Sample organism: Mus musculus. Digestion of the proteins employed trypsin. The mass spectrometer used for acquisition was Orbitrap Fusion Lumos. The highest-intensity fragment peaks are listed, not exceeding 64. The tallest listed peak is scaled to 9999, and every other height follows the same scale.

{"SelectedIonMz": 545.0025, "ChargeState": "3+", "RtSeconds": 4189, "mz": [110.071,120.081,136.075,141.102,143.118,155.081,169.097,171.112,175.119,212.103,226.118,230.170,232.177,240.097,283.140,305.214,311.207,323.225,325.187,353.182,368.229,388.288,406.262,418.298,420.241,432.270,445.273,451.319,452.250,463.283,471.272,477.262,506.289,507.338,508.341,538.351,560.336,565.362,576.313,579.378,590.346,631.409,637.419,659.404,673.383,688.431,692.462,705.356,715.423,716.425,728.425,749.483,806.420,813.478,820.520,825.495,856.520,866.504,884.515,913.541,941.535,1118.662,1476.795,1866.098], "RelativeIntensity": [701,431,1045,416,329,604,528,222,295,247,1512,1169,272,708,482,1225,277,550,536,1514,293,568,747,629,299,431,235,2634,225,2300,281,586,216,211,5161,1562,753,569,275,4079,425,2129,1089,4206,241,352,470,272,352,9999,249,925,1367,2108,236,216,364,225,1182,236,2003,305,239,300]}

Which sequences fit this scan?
{"(tmtpro)-TGPVGPAGLAGK(tmtpro)": "99%"}

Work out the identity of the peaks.
141.102  int PA-CO
143.118  int GL-CO
155.081  int GP
169.097  int PA
171.112  int GL
226.118  int GPA
283.140  int GPAG
305.214  intact tag
325.187  int VGPA
406.262  b1
445.273  b2-H2O
451.319  y1
463.283  b2
508.341  y2
560.336  b3
579.378  y3
631.409  a4
659.404  b4
688.431  a5
692.462  y4
716.425  b5
749.483  y5
813.478  b6
820.520  y6
856.520  a7
866.504  b7-H2O
884.515  b7
913.541  a8
941.535  b8

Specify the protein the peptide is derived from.
Collagen alpha-2(XI) chain (Col11a2, Q64739), residues 1350 to 1361.

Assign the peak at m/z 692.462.
The ion observed at m/z 692.462 is y4. It represents the last 4 residues (LAGK), charge 1+.

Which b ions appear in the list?
b1, b2, b3, b4, b5, b6, b7 and b8.